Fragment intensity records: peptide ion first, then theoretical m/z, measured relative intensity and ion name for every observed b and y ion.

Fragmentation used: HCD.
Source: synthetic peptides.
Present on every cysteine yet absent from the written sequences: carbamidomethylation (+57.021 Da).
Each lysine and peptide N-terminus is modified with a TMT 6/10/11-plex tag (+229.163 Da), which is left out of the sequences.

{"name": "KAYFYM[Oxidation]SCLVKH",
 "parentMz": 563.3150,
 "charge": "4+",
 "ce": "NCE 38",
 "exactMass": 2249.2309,
 "peak_mz": [156.077,257.171,294.218,306.705,329.736,363.247,411.268,443.263,484.802,486.779,513.335,566.334,587.428,612.403,639.852,658.465,683.367,699.061,725.487,763.383,819.925,821.529,885.518,968.597,972.550,1131.660],
 "relInt": [100,13,6,6,9,3,34,5,77,3,69,82,3,28,20,2,12,2,8,5,2,3,3,4,3,2],
 "ion": ["y1","y2(2+)","b1(2+)","y3(2+)","b2(2+)","y4(2+)","b3(2+)","y5(2+)","b4(2+)","y6(2+)","y2","b5(2+)","b1","y3","b6(2+)","b2","b7(2+)","b11(3+)","y4","b8(2+)","b9(2+)","b3","y5","b4","y6","b5"]}

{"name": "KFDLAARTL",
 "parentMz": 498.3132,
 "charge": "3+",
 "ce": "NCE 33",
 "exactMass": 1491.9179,
 "peak_mz": [132.102,233.150,294.218,367.752,425.265,460.288,481.807,517.326,531.325,552.845,587.428,644.409,759.436,906.504],
 "relInt": [5,10,13,7,100,25,12,28,11,20,1,43,5,6],
 "ion": ["y1","y2","b1(2+)","b2(2+)","b3(2+)","y4","b4(2+)","b5(2+)","y5","b6(2+)","b1","y6","y7","y8"]}

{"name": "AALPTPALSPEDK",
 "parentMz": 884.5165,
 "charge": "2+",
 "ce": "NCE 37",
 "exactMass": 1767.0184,
 "peak_mz": [301.207,372.244,376.276,485.328,491.303,543.306,582.381,620.345,683.429,717.398,804.430,851.519,917.514,964.603,988.551,1051.635,1085.604,1186.652,1283.704,1396.788],
 "relInt": [32,100,44,64,10,2,3,1,9,31,14,3,5,2,2,2,14,2,11,1],
 "ion": ["b1","b2","y1","b3","y2","y8(2+)","b4","y3","b5","y4","y5","b7","y6","b8","y7","b9","y8","y9","y10","y11"]}

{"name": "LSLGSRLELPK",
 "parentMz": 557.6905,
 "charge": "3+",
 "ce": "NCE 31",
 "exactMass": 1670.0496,
 "peak_mz": [237.168,343.254,376.276,422.266,473.328,543.329,586.413,599.871,600.392,664.909,828.539],
 "relInt": [14,14,14,57,100,71,43,29,14,57,14],
 "ion": ["y2(2+)","b1","y1","b6(2+)","y2","b8(2+)","y3","b9(2+)","b4","y10(2+)","y5"]}